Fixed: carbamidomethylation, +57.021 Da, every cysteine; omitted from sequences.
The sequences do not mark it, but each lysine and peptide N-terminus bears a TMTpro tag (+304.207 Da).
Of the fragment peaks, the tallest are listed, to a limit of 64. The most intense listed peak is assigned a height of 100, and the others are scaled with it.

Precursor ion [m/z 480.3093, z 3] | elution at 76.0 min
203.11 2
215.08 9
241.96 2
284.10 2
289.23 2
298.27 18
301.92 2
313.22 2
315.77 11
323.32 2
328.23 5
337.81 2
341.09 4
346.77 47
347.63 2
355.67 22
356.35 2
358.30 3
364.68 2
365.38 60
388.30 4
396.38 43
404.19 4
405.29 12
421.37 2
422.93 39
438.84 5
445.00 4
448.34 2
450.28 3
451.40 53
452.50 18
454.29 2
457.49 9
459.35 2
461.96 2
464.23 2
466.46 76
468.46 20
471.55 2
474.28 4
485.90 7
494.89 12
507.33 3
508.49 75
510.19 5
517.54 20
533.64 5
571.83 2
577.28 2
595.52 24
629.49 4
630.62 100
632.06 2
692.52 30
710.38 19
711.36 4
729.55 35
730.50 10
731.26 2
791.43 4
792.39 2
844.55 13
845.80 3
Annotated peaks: 451.40 is y1+ +K, 508.49 is y2+ +G, 595.52 is y3+ +S, 298.27 is y3++, 710.38 is y4+ +D, 355.67 is y4++, 405.29 is y5++ +V, 517.54 is b2+ +VI, 630.62 is b3+ +I, 729.55 is b4+ +V, 365.38 is b4++, 844.55 is b5+ +D, 422.93 is b5++, 466.46 is b6++ +S, 494.89 is b7++ +G, 457.49 is b6-H2O++, 452.50 is y1+ isotope, 711.36 is y4+ isotope, 730.50 is b4+ isotope
Sequence: VIIVDSGK (0.99)
Mods: only the fixed ones | Error: +0.6 ppm | Explained intensity: 69% | Backbone bonds with an ion: 6 of 7 | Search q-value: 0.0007 | Species: Mus musculus | Precursor neutral mass: 1437.906 Da | Peptide ends: one end was not made by the enzyme

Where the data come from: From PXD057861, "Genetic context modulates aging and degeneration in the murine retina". Organism(s): Mus musculus. The sample: material: retina; mixed conditions: nine mouse strains at 4, 12 and 18 months, both sexes, plus pooled carrier channel. Peptides were generated by digestion with trypsin. Peptides were fragmented with CID and the spectra were recorded on Orbitrap Eclipse. Low-resolution MS/MS; allow 0.5 m/z on fragment masses.